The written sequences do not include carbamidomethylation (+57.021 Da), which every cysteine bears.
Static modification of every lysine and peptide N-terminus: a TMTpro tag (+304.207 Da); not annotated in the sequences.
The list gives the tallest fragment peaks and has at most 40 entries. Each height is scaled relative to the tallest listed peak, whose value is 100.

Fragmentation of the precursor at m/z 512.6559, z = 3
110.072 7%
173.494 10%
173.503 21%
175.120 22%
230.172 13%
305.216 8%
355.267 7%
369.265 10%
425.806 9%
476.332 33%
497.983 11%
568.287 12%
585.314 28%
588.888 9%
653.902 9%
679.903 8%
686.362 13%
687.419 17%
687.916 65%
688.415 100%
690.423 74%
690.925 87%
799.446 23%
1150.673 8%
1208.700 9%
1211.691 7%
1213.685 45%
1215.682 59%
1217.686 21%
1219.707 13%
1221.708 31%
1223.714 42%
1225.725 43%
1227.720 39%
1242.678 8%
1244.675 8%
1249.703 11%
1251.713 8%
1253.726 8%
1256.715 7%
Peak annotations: 175.120 -> y1, 305.216 -> tag ion, 369.265 -> b1(2+), 425.806 -> b2(2+), 476.332 -> b3(2+), 568.287 -> y5-NH3, 585.314 -> y5, 588.888 -> b5(2+), 686.362 -> y6, 799.446 -> y7
Peptide call: KLTPQGQR
Estimated confidence: 0.99
Modifications: only the fixed ones | Chemical formula: C55[13C]14H120N16[15N]4O18 | Mass error: +1.2 ppm | Explained intensity: 17% | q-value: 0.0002 | Organism: Mus musculus | Precursor neutral mass: 1534.946 Da

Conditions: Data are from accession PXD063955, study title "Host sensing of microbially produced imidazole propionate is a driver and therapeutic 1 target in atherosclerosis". The material is from Mus musculus. Peptides were generated by digestion with trypsin. Spectra were recorded on Orbitrap Fusion using HCD fragmentation.